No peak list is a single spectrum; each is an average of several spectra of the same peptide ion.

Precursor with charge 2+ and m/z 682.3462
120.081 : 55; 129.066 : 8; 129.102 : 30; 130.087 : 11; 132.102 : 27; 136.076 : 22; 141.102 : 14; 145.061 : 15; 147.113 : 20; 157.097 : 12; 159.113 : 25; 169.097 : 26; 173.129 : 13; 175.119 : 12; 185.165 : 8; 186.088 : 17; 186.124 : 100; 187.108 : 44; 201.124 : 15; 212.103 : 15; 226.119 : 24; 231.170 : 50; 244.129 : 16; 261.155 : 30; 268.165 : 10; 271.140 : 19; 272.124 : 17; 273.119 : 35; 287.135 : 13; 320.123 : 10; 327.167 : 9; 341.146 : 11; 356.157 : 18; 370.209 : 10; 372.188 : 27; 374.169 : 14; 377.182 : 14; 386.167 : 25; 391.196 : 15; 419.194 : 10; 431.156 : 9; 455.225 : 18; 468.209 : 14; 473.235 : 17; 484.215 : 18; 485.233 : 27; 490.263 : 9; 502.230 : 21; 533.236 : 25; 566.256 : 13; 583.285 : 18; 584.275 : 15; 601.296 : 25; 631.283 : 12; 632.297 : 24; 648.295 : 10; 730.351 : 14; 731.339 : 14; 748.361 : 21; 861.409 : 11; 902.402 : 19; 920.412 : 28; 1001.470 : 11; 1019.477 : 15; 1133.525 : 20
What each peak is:
m/z 132.102: y1 +L
m/z 231.170: y2 +V
m/z 187.108: b2 +VS
m/z 244.129: b3 +G
m/z 372.188: b4 +Q
m/z 473.235: b5 +T
m/z 601.296: b6 +Q
m/z 748.361: b7 +F
m/z 920.412: b9 +N[Deamidated]G
m/z 1019.477: b10 +V
m/z 1133.525: b11 +N
m/z 169.097: b2-H2O
m/z 226.119: b3-H2O
m/z 455.225: b5-H2O
m/z 583.285: b6-H2O
m/z 584.275: b6-NH3
m/z 730.351: b7-H2O
m/z 731.339: b7-NH3
m/z 902.402: b9-H2O
m/z 1001.470: b10-H2O
m/z 159.113: a2
m/z 129.102: internal-GV-CO
m/z 145.061: internal-SG
m/z 157.097: internal-GV
m/z 186.088: internal-GQ
m/z 271.140: internal-GVN
m/z 272.124: internal-N[Deamidated]GV
m/z 273.119: internal-SGQ
m/z 287.135: internal-GQT
m/z 320.123: internal-FN[Deamidated]G
m/z 370.209: internal-GVNV
m/z 374.169: internal-SGQT
m/z 377.182: internal-TQF
m/z 386.167: internal-N[Deamidated]GVN
m/z 419.194: internal-FN[Deamidated]GV
m/z 120.081: immonium F
Sequence: VSGQTQFN[Deamidated]GVNVL, confident
Mods: deamidation on N8; Molecular formula: C59H94N16O21; Share of listed intensity explained: 59%; Cleavages seen: 10 of 12; Source protein: Flagellin (fliC, P04949); Order taken from the database: V1-S2, N8-G9

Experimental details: The specimen is from Escherichia coli. The peptide ions were fragmented by HCD.